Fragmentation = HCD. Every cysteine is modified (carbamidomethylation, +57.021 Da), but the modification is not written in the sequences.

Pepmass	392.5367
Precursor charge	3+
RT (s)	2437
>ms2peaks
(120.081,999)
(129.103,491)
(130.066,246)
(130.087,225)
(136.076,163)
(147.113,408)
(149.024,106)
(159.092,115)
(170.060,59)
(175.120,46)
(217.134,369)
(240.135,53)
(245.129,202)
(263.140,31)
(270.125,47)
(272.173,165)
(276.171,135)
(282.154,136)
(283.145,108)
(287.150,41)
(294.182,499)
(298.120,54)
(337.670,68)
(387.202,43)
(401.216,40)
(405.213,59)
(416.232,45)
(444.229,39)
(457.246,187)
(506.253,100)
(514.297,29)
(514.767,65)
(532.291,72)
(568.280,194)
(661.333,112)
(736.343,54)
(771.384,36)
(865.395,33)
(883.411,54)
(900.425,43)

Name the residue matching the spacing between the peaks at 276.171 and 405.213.
The two peaks differ by 129.042; this matches glutamate (E), residue mass 129.043.

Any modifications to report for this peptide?
No.

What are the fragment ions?
147.113 (y1 +K), 294.182 (y2 +F), 457.246 (y3 +Y), 771.384 (y5 +WQ), 900.425 (y6 +E), 514.767 (y7 2+ +K), 276.171 (b2 +FK), 405.213 (b3 +E), 129.103 (y1-H2O), 130.087 (y1-NH3), 568.280 (y4-NH3), 506.253 (y7-NH3 2+), 387.202 (b3-H2O), 865.395 (b6-NH3), 120.081 (immonium F), 136.076 (immonium Y), 159.092 (immonium W)

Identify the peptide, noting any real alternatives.
FKEWQYFK (very strong, 99%)

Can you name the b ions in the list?
b2 and b3.